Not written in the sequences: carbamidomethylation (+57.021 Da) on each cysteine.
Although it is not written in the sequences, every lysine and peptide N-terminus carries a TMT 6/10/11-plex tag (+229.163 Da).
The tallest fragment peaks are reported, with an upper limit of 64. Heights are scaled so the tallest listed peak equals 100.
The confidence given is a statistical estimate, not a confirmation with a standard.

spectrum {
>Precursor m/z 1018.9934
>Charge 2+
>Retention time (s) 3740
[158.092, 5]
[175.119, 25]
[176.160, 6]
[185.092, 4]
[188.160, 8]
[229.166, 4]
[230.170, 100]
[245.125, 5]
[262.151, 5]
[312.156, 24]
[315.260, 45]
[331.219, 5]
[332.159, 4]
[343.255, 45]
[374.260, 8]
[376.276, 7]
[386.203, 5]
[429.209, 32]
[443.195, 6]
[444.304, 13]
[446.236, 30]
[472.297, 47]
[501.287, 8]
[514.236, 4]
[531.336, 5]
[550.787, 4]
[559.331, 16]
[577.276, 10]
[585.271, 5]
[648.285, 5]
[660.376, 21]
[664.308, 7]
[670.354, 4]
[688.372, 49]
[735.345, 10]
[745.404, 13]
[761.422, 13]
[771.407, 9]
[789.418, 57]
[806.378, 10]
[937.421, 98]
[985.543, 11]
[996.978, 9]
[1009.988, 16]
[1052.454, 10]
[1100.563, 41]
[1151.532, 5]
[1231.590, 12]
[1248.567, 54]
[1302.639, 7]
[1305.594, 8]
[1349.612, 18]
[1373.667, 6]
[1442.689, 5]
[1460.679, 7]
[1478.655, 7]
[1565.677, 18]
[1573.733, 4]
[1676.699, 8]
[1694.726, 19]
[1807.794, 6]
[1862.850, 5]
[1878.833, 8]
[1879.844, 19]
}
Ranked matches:
1. IESETPVDMAASMPSSR, probability 99%
Elemental formula: C81[13C]4H142N21[15N]O31S2
Cleavages seen: 15 of 16
Source protein: AF4/FMR2 family member 4 (Aff4, Q9ESC8)
Protein positions: 579-595
Observed mass: 2035.972 Da
Residues the ladder does not order: P14-S15
Fragment ions: 175.119 y_1 | 262.151 y_2 | 446.236 y_4 | 577.276 y_5 | 664.308 y_6 | 735.345 y_7 | 806.378 y_8 | 937.421 y_9 | 1052.454 y_10 | 1151.532 y_11 | 1248.567 y_12 | 1349.612 y_13 | 1478.655 y_14 | 1565.677 y_15 | 1694.726 y_16 | 343.255 b_1 | 472.297 b_2 | 559.331 b_3 | 688.372 b_4 | 789.418 b_5 | 985.543 b_7 | 1100.563 b_8 | 1231.590 b_9 | 1302.639 b_10 | 1373.667 b_11 | 1862.850 b_16 | 158.092 y_1-NH3 | 245.125 y_2-NH3 | 332.159 y_3-NH3 | 429.209 y_4-NH3 | 1676.699 y_16-H2O | 670.354 b_4-H2O | 771.407 b_5-H2O | 1442.689 b_12-H2O | 1573.733 b_13-H2O | 315.260 a_1 | 444.304 a_2 | 531.336 a_3 | 660.376 a_4 | 761.422 a_5 | 1009.988 precursor-H2O++ | 185.092 internal-PS | 312.156 internal-PVD | 443.195 internal-PVDM | 514.236 internal-PVDMA | 585.271 internal-PVDMAA | 230.170 intact tag

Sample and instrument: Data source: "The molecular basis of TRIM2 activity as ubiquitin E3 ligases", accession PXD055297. Species in the dataset: Homo sapiens and Mus musculus. The sample: method: TMT isobaric labelling, high pH reversed-phase fractionation, nanoLC-MS/MS DDA; fraction: fraction 7. Enzymatic digestion was performed using trypsin. Spectra were acquired by HCD fragmentation.